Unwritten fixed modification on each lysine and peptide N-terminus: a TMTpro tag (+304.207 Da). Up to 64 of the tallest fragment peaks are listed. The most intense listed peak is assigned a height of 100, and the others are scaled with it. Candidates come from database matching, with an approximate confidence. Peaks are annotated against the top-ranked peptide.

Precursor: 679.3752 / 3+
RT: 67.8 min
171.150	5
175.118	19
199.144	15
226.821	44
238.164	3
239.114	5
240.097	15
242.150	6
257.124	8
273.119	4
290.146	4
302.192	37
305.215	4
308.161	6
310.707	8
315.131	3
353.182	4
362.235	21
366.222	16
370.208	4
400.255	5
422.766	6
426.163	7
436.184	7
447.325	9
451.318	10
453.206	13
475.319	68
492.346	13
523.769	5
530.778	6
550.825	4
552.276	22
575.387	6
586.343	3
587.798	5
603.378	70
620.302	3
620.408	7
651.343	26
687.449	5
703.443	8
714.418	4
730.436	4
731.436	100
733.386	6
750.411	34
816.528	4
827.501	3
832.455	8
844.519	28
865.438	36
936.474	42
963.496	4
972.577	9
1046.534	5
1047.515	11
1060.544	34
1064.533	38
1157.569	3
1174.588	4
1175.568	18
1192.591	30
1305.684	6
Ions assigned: y1 +R = 175.118, y2 +D = 290.146, y3 +Y = 453.206, y4 +V = 552.276, y5 +V = 651.343, y6 +V = 750.411, y7 +D = 865.438, y8 +A = 936.474, y9 +Q = 1064.533, y10 +Q = 1192.591, y11 +I = 1305.684, b1 +G = 362.235, b2 +L = 475.319, b3 +Q = 603.378, b4 +Q = 731.436, b5 +I = 844.519, b6 +Q = 972.577, y2-17 = 273.119, y3-17 = 436.184, y6-17 = 733.386, y9-17 = 1047.515, y9-18^2 = 523.769, y10-18 = 1174.588, y10-17 = 1175.568, y10-18^2 = 587.798, a2 = 447.325, a3 = 575.387, a4 = 703.443, a5 = 816.528, internal VV-28 = 171.150, internal VV = 199.144, internal LQ = 242.150, internal QQ = 257.124, internal QAD = 315.131, internal LQQ = 370.208, whole tag = 305.215
Match: GLQQIQQADVVVYDR (secure)
PTMs: only the fixed ones | Elemental formula: C83[13C]7H147N23[15N]2O28 | Monoisotopic mass: 2035.1023 Da | Mass error: +0.7 ppm | Measured neutral mass: 2035.104 Da | Order taken from the database: none

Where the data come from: Protease used: trypsin. Instrument for these spectra: Orbitrap Fusion Lumos.